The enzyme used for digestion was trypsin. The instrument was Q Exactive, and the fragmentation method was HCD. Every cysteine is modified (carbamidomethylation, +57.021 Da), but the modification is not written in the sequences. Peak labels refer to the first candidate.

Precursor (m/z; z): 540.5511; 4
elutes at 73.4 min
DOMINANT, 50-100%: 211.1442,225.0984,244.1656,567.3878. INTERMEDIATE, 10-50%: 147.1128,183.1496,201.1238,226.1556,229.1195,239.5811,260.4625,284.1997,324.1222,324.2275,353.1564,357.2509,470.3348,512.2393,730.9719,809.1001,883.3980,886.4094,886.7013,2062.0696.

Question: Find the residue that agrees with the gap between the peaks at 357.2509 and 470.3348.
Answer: With a residue mass of 113.0841, leucine or isoleucine (L/I) matches the gap of 113.0839.

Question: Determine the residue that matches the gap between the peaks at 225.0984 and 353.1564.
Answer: Observed 128.0580, residue mass 128.0586, matched to glutamine (Q).

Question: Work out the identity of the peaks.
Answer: 147.1128: y1, 183.1496: int LP-28, 211.1442: int LP, 225.0984: b2, 226.1556: y2-18, 244.1656: y2, 284.1997: y5^2, 324.2275: int LLP, 353.1564: b3, 357.2509: y3, 470.3348: y4, 512.2393: b9^2, 567.3878: y5, 886.4094: b8

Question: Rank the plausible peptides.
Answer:
  SHQLFSADHITELLPLLPK, probability 99%

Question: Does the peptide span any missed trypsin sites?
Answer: No site was missed.